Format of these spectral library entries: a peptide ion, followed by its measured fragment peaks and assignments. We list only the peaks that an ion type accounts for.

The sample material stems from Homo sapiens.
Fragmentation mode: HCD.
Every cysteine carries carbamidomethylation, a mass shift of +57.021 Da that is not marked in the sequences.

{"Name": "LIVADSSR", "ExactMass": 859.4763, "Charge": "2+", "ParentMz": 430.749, "m_z": [143.12, 158.09, 171.11, 175.12, 185.17, 199.18, 213.16, 227.18, 245.13, 286.14, 326.24, 332.16, 349.19, 447.19, 464.21, 535.25, 616.31, 617.30, 634.32, 747.41], "RelativeIntensity": [2, 1, 3, 4, 2, 56, 1, 23, 1, 1, 2, 1, 19, 1, 12, 33, 2, 2, 100, 7], "label": ["internal VA-28", "y1-17", "internal VA", "y1", "internal IV-28", "a2", "internal IV", "b2", "y2-17", "internal VAD", "b3", "y3-17", "y3", "y4-17", "y4", "y5", "y6-18", "y6-17", "y6", "y7"]}
How sure: high

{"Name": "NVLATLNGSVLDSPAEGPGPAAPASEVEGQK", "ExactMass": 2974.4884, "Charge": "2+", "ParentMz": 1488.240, "m_z": [327.20, 332.19, 398.24, 461.23, 560.30, 594.36, 612.37, 689.34, 709.39, 726.42, 776.37, 783.43, 852.46, 853.44, 870.47, 944.47, 951.52, 969.53, 1015.50, 1064.61, 1065.59, 1082.61, 1183.58, 1197.64, 1239.09, 1266.67, 1267.65, 1284.69, 1289.65, 1325.17, 1337.67, 1381.70, 1394.69, 1452.75, 1479.24, 1523.73, 1564.79, 1581.82, 1638.86, 1691.82, 1778.86, 1893.89, 2006.95, 2032.02, 2250.12], "RelativeIntensity": [4, 25, 5, 18, 13, 13, 10, 5, 4, 14, 18, 5, 4, 4, 5, 100, 32, 4, 37, 4, 5, 13, 19, 24, 4, 9, 11, 23, 8, 4, 39, 4, 52, 9, 27, 10, 5, 18, 11, 34, 25, 19, 15, 20, 6], "label": ["b3", "y3", "b4", "y4", "y5", "b6-18", "b6", "y6", "b7-17", "b7", "y7", "b8", "b9-18", "b9-17", "b9", "y9", "b10-18", "b10", "y10", "b11-18", "b11-17", "b11", "y12", "b12", "y26(2+)", "b13-18", "b13-17", "b13", "y27(2+)", "y28(2+)", "y14", "y29(2+)", "y15", "b15", "prec-18(2+)", "y16", "b16-17", "b16", "b17", "y18", "y19", "y20", "y21", "b22", "y24"]}
How sure: fairly high

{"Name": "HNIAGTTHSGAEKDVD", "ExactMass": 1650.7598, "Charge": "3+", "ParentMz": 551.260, "m_z": [110.07, 134.04, 200.14, 215.10, 224.12, 228.13, 233.11, 235.08, 252.11, 343.20, 347.18, 365.19, 407.70, 416.71, 436.23, 460.22, 493.25, 545.59, 652.82, 677.34, 695.35, 700.84, 701.33, 733.34, 757.86, 820.37], "RelativeIntensity": [100, 3, 15, 10, 2, 4, 11, 5, 51, 4, 12, 10, 3, 5, 3, 4, 3, 10, 10, 16, 17, 10, 4, 17, 4, 29], "label": ["Imm-H", "y1", "internal NI-28", "y2-18", "a2", "internal NI", "y2", "b2-17", "b2", "internal KDV", "b3-18", "b3", "b8-18(2+)", "b8(2+)", "b4", "b9(2+)", "b5", "prec-17(3+)", "b13(2+)", "b7-18", "b7", "y14(2+)", "b14-18(2+)", "y7", "y15(2+)", "y8"]}
How sure: high